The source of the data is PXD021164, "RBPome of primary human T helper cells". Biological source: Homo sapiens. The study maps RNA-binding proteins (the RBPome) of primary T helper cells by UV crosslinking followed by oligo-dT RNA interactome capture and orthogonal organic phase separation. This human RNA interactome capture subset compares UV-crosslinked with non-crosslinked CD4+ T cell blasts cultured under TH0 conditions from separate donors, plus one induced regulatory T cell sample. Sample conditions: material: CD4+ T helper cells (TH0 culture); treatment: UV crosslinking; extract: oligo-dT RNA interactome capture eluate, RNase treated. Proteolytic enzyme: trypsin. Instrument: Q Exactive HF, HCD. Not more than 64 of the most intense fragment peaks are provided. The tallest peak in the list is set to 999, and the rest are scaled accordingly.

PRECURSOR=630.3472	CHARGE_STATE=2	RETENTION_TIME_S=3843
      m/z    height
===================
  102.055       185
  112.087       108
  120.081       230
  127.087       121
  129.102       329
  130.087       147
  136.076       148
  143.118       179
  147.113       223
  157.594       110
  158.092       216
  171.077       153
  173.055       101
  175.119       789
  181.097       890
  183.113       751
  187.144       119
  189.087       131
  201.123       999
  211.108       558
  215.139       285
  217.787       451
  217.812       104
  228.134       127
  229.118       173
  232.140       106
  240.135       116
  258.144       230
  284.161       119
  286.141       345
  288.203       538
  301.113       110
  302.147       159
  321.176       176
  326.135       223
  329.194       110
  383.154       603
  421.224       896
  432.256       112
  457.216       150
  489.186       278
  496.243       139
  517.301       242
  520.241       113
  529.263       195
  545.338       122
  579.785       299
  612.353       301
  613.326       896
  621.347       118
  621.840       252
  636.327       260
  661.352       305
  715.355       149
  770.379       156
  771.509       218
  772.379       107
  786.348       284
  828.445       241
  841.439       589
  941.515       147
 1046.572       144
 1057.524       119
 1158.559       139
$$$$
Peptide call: [Carbamidomethyl]-RC[Carbamidomethyl]DIIIISGR
Probability correct: 0.75
Runners-up: RC[Carbamidomethyl]D[Carbamidomethyl]IIIISGR (0.05); anything else (0.20)
The peaks do not settle the modification site.
Organism: Homo sapiens; Observed mass: 1258.680 Da
Ions assigned (first sequence): R-NH3 immonium = 112.087; y1-NH3 = 158.092; y1 = 175.119; y2 = 232.140; y3-NH3 = 302.147; y4 = 432.256; b3 = 489.186; y5 = 545.338; prec-H2O²⁺ = 621.347; prec-NH3²⁺ = 621.840; b5 = 715.355; y7 = 771.509; b6 = 828.445; b7 = 941.515; y9 = 1046.572